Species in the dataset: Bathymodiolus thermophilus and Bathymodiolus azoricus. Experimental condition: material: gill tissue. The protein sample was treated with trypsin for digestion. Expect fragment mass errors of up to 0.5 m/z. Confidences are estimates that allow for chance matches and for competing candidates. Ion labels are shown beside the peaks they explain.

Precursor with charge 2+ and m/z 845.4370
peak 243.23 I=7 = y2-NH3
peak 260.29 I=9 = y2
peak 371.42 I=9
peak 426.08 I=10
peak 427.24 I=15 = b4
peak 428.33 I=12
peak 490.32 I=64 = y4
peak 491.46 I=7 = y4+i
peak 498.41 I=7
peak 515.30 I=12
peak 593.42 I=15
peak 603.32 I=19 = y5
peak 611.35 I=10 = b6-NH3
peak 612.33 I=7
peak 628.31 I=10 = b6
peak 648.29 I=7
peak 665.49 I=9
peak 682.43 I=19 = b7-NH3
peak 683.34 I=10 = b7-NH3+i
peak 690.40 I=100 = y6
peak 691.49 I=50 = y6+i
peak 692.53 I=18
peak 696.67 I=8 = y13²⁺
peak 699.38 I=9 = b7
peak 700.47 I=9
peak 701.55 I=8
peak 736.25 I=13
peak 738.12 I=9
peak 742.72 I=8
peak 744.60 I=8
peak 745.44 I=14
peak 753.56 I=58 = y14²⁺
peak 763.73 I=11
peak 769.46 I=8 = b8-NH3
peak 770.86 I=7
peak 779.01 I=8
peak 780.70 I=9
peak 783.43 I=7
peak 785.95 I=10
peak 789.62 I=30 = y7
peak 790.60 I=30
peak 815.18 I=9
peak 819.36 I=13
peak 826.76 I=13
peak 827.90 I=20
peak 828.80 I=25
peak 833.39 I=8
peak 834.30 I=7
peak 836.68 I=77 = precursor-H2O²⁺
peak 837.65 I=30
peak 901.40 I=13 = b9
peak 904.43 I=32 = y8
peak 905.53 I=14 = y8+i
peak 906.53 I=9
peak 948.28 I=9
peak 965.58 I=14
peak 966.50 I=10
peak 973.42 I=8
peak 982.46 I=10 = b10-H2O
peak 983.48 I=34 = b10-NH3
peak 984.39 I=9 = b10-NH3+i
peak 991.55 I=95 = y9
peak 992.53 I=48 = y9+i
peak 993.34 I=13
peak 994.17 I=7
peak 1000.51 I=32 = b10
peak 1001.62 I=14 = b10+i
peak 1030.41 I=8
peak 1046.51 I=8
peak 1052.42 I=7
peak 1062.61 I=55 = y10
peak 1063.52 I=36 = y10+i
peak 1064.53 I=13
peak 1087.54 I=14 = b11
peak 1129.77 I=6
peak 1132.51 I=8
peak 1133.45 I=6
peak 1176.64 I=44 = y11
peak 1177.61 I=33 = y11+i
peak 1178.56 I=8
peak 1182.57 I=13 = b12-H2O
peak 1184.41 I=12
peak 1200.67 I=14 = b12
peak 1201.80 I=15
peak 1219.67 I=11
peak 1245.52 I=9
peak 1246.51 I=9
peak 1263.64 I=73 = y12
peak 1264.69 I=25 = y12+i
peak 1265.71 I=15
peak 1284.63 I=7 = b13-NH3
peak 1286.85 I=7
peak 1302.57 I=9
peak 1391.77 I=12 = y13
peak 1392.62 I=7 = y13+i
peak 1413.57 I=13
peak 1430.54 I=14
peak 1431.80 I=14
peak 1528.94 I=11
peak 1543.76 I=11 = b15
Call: IANQSNASDVSITEIK (0.99)
Chemical formula: C70H120N20O28
Calculated mass: 1688.8581 Da
Mass error: +0.8 ppm
Observed mass: 1688.859 Da
Order taken from the database: I1-A2, T13-E14